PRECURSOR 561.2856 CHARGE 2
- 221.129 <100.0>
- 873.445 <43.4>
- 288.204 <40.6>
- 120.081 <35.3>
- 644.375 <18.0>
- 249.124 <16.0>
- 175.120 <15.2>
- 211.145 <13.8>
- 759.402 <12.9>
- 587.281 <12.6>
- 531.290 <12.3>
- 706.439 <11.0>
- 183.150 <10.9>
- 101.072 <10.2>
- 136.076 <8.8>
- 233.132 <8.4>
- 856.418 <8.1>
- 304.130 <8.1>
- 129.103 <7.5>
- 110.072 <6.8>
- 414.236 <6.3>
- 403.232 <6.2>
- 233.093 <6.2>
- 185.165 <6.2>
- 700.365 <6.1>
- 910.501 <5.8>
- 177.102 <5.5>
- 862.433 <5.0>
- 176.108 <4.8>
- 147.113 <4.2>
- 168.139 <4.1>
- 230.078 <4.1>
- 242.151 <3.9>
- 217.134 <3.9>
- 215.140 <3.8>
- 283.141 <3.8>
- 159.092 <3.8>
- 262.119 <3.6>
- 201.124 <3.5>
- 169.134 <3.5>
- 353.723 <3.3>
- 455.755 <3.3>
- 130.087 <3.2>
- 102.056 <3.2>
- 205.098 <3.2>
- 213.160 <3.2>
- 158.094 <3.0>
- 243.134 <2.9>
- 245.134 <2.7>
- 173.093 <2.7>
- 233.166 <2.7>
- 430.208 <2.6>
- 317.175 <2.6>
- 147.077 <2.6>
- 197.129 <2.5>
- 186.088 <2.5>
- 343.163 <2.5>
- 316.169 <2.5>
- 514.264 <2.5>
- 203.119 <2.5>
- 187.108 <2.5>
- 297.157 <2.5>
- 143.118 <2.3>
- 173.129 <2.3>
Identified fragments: 175.12 y1 +R; 288.20 y2 +L; 403.23 y3 +D; 531.29 y4 +Q; 644.38 y5 +L; 759.40 y6 +D; 873.45 y7 +N; 249.12 b2 +TF; 158.09 y1-NH3; 514.26 y4-NH3; 856.42 y7-NH3; 221.13 a2; 230.08 internal-ND; 242.15 internal-LQ; 262.12 internal-FN; 343.16 internal-NDL; 101.07 Imm-Q; 120.08 Imm-F
Best hit: TFNDLQDLR
Certainty: 0.99
Mods: none | Chemical formula: C48H76N14O17 | Explained intensity: 60% | Bonds covered: 7 of 8 | Measured neutral mass: 1120.557 Da | Stretches of unproven order: T1-F2

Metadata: Species of origin: Homo sapiens. Sample details: strain: SK-MEL-103; material: cells; treatment: bait: FLAG-S-NRAS Q61R; extract: tandem affinity purification (anti-FLAG then S-protein). Digested with trypsin. Instrument = Q Exactive; fragmentation = HCD.